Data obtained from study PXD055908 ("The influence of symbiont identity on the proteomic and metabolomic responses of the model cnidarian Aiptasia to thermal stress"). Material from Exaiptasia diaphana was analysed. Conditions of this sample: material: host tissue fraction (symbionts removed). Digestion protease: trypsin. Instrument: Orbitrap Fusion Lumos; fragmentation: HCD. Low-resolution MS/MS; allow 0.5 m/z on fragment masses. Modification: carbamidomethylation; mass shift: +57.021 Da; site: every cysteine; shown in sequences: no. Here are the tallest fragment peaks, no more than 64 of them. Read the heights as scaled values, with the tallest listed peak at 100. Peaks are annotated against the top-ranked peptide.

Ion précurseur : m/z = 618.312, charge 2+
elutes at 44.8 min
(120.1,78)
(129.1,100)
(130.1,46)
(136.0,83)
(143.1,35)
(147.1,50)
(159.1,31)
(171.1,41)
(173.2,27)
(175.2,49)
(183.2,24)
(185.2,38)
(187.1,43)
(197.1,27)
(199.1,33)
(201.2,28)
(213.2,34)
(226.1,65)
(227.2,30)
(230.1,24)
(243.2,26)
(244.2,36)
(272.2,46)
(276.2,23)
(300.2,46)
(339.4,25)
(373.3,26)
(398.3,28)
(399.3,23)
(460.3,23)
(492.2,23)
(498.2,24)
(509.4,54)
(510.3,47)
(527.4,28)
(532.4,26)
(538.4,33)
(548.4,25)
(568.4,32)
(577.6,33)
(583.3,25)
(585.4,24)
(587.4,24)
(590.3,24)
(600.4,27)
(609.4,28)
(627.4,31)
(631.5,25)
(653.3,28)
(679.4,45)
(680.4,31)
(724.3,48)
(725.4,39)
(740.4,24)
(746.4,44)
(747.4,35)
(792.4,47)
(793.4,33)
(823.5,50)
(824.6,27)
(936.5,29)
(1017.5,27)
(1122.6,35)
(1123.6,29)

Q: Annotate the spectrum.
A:
mz,ion
120.1,Imm-F
129.1,y1-H2O
143.1,a2
147.1,y1
171.1,b2
272.2,a3
276.2,y2
300.2,b3
583.3,b6
609.4,precursor-H2O²⁺
653.3,y5
724.3,y6
823.5,y7
824.6,y7 isotope
936.5,y8
1122.6,y10
1123.6,y10 isotope

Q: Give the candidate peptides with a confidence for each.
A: IGELVADDFEK
Assignment confidence: confident, 99%

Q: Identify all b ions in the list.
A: b2, b3 and b6.